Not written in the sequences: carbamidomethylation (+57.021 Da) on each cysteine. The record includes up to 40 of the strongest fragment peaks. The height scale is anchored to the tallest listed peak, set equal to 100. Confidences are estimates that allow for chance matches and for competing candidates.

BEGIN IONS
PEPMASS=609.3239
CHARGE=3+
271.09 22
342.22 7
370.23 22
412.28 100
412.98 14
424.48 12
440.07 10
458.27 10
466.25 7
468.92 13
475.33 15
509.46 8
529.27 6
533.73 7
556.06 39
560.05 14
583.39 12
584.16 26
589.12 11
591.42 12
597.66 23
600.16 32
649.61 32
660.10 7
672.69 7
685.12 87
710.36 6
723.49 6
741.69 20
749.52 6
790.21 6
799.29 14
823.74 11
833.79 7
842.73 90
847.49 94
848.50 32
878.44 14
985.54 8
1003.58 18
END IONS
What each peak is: 412.28 -> y7^2, 468.92 -> y8^2 +L, 584.16 -> y10^2 +TE, 649.61 -> y11^2 +M, 685.12 -> y12^2 +A, 741.69 -> y13^2 +I, 799.29 -> y14^2 +D, 842.73 -> y15^2 +S, 878.44 -> y16^2 +A, 458.27 -> b5, 529.27 -> b6 +A, 660.10 -> b7 +M, 1003.58 -> b10 +TEL, 440.07 -> b5-H2O, 985.54 -> b10-H2O, 823.74 -> b16^2 or y7
Leading candidate: AASDIAMTELPPTHPIR[+6.0201] (prob. 99%)
Modifications: a heavy SILAC label on R17 | Theoretical neutral mass: 1824.9499 Da | Backbone bonds with an ion: 9 of 16 | Organism: Homo sapiens | Precursor neutral mass: 1824.950 Da | Order not shown by the fragments: T8-E9, P11-R17

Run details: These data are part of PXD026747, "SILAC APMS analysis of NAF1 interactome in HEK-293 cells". The sample comes from Homo sapiens. Experimental condition: strain: Flp-In T-REx 293; material: cells; time: 3 h induction. The proteins had been digested by trypsin. MS used: LTQ Orbitrap Elite. Low-resolution MS/MS; allow 0.5 m/z on fragment masses.